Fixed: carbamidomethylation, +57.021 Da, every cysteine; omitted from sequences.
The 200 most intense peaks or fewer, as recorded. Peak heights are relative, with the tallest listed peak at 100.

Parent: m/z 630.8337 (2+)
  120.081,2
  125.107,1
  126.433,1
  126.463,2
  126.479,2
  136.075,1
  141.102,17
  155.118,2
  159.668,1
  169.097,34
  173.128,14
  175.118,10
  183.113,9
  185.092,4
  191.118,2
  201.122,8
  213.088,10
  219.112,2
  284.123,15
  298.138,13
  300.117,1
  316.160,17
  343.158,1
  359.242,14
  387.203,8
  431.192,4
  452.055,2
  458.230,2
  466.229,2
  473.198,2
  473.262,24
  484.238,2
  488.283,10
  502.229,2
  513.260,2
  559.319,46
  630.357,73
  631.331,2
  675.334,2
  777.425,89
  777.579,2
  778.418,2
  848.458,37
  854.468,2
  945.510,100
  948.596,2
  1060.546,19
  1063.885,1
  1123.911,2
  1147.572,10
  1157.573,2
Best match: LSDPAFAAEALR
Assignment confidence: 99%
Molecular formula: C56H89N15O18 | Calculated monoisotopic mass: 1259.6510 Da | Matched intensity: 80% | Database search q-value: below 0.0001 | Protein: glucosamine-6-phosphate deaminase (SMACR_03835, A0A8S8ZHP8) | Organism: Sordaria macrospora | Measured neutral mass: 1259.653 Da | Residues whose order the peaks leave open: F6-A7, A10-L11
Peak annotations: {"120.08": "F immonium", "141.10": "internal PA-CO", "169.10": "internal PA", "173.13": "a2", "175.12": "y1", "183.11": "b2-H2O", "185.09": "internal DP-CO", "191.12": "internal AF-CO", "201.12": "b2", "213.09": "internal DP", "219.11": "internal AF", "284.12": "internal DPA", "298.14": "b3-H2O", "300.12": "internal SDP", "343.16": "internal AAEA", "359.24": "y3", "387.20": "internal PAFA", "431.19": "internal DPAF", "466.23": "b5-H2O", "473.26": "y9^2", "484.24": "b5", "488.28": "y4", "559.32": "y5", "777.43": "y7", "848.46": "y8", "945.51": "y9", "1060.55": "y10", "1147.57": "y11"}

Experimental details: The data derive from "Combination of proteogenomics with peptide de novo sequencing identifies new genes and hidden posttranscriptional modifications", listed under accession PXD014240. Species sampled: Sordaria macrospora. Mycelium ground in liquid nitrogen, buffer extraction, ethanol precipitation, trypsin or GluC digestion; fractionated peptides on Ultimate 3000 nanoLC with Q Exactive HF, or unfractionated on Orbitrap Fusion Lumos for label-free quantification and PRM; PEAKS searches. Sample details: strain: R19027 (wild type); genotype: wild type; genome: PRJNA391581; material: mycelium; time: 7 days; medium: BMM liquid medium; method: trypsin digestion, pH 8. Protein cleavage by trypsin.